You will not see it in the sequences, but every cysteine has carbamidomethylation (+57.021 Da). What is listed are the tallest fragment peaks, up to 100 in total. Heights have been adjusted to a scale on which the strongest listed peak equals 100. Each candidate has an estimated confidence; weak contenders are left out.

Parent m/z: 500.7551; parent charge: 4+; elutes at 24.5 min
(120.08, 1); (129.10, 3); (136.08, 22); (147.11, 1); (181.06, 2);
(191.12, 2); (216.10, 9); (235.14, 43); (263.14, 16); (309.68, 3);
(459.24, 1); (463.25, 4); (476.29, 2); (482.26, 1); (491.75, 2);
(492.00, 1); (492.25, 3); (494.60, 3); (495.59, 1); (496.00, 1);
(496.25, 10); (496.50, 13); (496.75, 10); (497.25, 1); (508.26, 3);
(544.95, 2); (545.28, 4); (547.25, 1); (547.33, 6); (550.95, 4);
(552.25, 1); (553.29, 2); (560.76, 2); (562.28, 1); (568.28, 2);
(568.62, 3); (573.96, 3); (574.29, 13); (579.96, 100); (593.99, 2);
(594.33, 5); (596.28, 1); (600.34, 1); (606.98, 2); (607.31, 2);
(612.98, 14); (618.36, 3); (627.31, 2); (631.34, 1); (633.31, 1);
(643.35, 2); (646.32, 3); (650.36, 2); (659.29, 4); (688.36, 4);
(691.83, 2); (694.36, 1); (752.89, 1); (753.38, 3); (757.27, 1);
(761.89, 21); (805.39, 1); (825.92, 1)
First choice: YVSQFNRPFNEAASKNK (prob. 99%)
Modified residues: none | Calculated monoisotopic mass: 1998.9912 Da | Precursor neutral mass: 1998.991 Da
Peak identities: y1 (147.11); y4 (476.29); y5 (547.33); y6 (618.36); y6++ (309.68); y10++ (553.29); y11++ (631.34); y12++ (688.36); y12+++ (459.24); y13++ (761.89); y13+++ (508.26); y14++ (825.92); y14+++ (550.95); y15+++ (579.96); y16+++ (612.98); b2 (263.14); b8++ (496.75); b10++ (627.31); b11++ (691.83); y1-H2O (129.10); y6-H2O (600.34); y13-H2O++ (752.89); y13-NH3++ (753.38); a2 (235.14); parent-H2O++++ (496.25); parent-NH3++++ (496.50); internal SQ (216.10); imm F (120.08); imm Y (136.08)

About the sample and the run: Sample details: run type: standard. These are HCD spectra. The peptides are synthetic standards.